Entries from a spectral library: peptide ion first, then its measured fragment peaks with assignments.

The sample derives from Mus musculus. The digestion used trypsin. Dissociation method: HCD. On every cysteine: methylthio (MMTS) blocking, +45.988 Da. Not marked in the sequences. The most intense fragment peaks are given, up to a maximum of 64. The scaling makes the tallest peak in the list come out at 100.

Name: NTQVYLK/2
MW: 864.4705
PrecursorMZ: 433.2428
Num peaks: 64
70.066 39
72.081 50 V immonium
74.061 22 T immonium
84.045 25 Q-NH3 immonium
84.081 38 K-NH3 immonium
86.097 100 L/I immonium
87.056 36 a1+
88.040 49
98.985 14
101.071 24 Q immonium
102.055 13
104.053 7
110.072 20
115.087 7
120.081 12
129.066 10
129.102 50 y1-H2O+
130.086 38 y1-NH3+
136.076 32 Y immonium
143.082 16
143.118 8
147.113 66 y1+
157.133 8
159.113 43
171.076 18
171.112 7
175.119 31
187.107 11
187.144 10
188.103 28 a2+
189.087 7
207.612 45
216.098 13 b2+
217.082 12
218.150 9
250.118 11
258.145 7
260.197 19 y2+
272.172 8
286.103 9
301.142 7
303.287 10
303.309 9
339.166 7
372.699 7
401.726 9
416.688 9
417.231 6
417.484 8
421.489 92
421.740 92
423.260 25 y3+
424.237 10 precursor-H2O++
424.732 9 precursor-NH3++
460.276 9
509.950 8
522.330 25 y4+
546.629 10
546.964 9
589.323 9
633.363 8 y5-NH3+
650.384 9 y5+
679.312 9
761.417 7
Match confidence: very likely, 95%

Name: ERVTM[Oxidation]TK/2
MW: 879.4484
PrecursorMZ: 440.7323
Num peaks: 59
147.113 11 y1+
158.964 5
178.221 1
178.231 2
223.169 2
230.150 4 y2-H2O+
248.160 7 y2+
251.114 1
258.156 1 a2+
269.124 3 b2-NH3+
286.151 2 b2+
308.150 2 b5-H2O++
322.184 1
331.197 1 y3-CH4SO+
344.211 6 y6-CH4SO++
346.932 2
358.232 1
364.944 2
367.205 1 b3-H2O+
376.210 11 y6++
377.177 2
385.219 2 b3+
386.718 3
389.202 3
390.721 3
391.218 2
395.195 1 y3+
399.727 17
402.246 2
408.732 100 precursor-CH4SO++
409.175 1
418.719 2
422.721 1
423.219 2
431.726 22 precursor-H2O++
432.718 1
433.220 2
458.273 1 a4+
468.257 2 b4-H2O+
486.267 4 b4+
496.243 2 y4+
531.312 2 y5-CH4SO+
541.308 3
569.303 5 b5-CH4SO+
587.316 3
589.277 1
595.312 4 y5+
626.325 2
633.301 6 b5+
642.355 3
652.341 3
670.350 6 b6-CH4SO+
687.377 1
688.359 4
690.323 2
706.355 4 a6+
716.342 2 b6-H2O+
734.348 6 b6+
752.358 4
Match confidence: near certain, 99%

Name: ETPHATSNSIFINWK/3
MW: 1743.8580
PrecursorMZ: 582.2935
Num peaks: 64
147.113 5 y1+
159.092 4 W immonium
173.128 6
178.229 3
185.092 4
202.082 4 internal-SN
203.102 3 a2+
213.087 4 b2-H2O+
214.101 3
231.098 3 b2+
233.165 10 internal-IF-CO
235.119 4 internal-PH
261.160 6 internal-IF
273.135 5 internal-NW-CO
301.127 3 internal-NW
333.192 15 y2+
354.198 6 y5++
375.202 13 internal-FIN
430.209 7 y3-NH3+
432.756 5
445.193 11
447.199 3 b4-H2O+
447.234 24 y3+
450.836 5
454.199 11 b9-H2O++
463.203 3 b9++
468.845 5
479.226 4
486.305 4
487.737 3
488.232 6
497.237 5
518.235 5 b5-H2O+
533.287 4
536.248 3 b5+
560.319 24 y4+
592.311 3
614.361 5
619.283 8 b6-H2O+
637.292 3 b6+
677.299 5
680.304 3
688.303 3
690.356 3 y5-NH3+
695.309 4
706.315 5 b7-H2O+
707.387 100 y5+
724.327 3 b7+
727.445 5
740.380 3
764.841 3
793.396 3
820.359 9 b8-H2O+
820.471 11 y6+
838.368 9 b8+
864.502 4
889.380 11
907.392 31 b9-H2O+
907.502 5 y7+
922.464 6
925.401 24 b9+
1020.474 5 b10-H2O+
1021.461 3 b10-NH3+
1038.487 4 b10+
Match confidence: near certain, 99%

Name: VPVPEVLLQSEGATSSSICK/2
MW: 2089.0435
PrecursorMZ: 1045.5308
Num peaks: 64
159.091 29
169.134 33 a2+
178.227 47
182.081 18
197.128 100 b2+
199.107 12
227.103 50
237.122 9
243.133 16
247.108 11
249.160 11
255.109 39
265.118 20
273.119 58
277.155 12
296.110 10 y2+
296.197 25 b3+
298.119 22
316.129 10
326.171 78 internal-VPE
341.182 9
351.133 39
368.160 35
378.202 11
384.151 10
390.177 10
391.161 10
408.188 21
418.172 47
425.239 10 internal-VPEV
429.212 9
436.184 35
439.255 42 internal-PEVL
496.226 9 y4+
502.193 12
504.247 11
520.205 11
521.272 10
522.291 11 b5+
531.257 26
532.242 30
547.212 9
549.266 11
615.279 12
633.288 24
660.296 40
661.283 46
678.310 25
680.400 10 internal-PEVLLQ
771.341 20 y7+
819.369 11
846.378 9
847.369 32
864.390 22
897.937 9 y17++
899.396 30 y9+
1028.442 20 y10+
1115.469 51 y11+
1226.501 25 y12-NH3+
1243.523 46 y12+
1356.607 57 y13+
1469.699 34 y14+
1568.759 12 y15+
1794.863 56 y17+
Match confidence: near certain, 99%

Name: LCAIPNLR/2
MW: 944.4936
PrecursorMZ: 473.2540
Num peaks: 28
142.069 2
143.118 2
157.134 5
175.119 4 y1+
183.113 4
187.090 10
212.103 2 internal-PN
221.041 2 internal-CA
235.093 34 a2+
250.153 4 y4++
254.150 14
263.088 29 b2+
288.203 1 y2+
289.104 1
314.693 1
325.187 2 internal-IPN
334.126 35 b3+
385.220 1 y3-NH3+
402.246 1 y3+
419.215 5
465.246 1
482.272 9 y4-NH3+
499.299 100 y4+
612.383 15 y5+
628.377 2
683.420 70 y6+
831.429 2
832.417 40 y7+
Match confidence: near certain, 99%